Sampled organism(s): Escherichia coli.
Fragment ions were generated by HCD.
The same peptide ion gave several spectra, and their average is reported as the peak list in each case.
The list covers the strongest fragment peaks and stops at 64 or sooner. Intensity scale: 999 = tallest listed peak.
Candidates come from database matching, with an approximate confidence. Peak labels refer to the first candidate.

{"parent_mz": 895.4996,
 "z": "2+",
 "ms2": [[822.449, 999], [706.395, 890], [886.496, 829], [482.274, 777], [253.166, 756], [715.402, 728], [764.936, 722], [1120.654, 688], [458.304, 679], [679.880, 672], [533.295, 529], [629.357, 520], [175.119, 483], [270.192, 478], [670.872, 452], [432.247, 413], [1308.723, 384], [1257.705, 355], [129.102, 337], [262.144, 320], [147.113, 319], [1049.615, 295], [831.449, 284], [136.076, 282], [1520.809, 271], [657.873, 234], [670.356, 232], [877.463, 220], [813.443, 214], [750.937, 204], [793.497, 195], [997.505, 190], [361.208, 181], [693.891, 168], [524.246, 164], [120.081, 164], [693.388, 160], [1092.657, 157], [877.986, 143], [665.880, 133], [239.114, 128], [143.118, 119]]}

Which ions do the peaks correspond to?
147.11 (y1), 262.14 (y2), 361.21 (y3), 432.25 (y4), 533.30 (y5), 670.36 (y6), 997.51 (y10), 1308.72 (y13), 1520.81 (y15), 270.19 (b2), 482.27 (b4), 793.50 (b7), 1049.62 (b10), 1120.65 (b11), 1257.71 (b12), 629.36 (b12^2), 679.88 (b13^2), 715.40 (b14^2), 764.94 (b15^2), 822.45 (b16^2), 129.10 (y1-H2O), 253.17 (b2-NH3), 670.87 (b13-H2O^2), 706.40 (b14-H2O^2), 813.44 (b16-H2O^2), 1092.66 (a11), 886.50 (p-H2O^2), 239.11 (int. HT)

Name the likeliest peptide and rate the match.
IRPDVIVNAAAHTAVDK (near certain, 99%)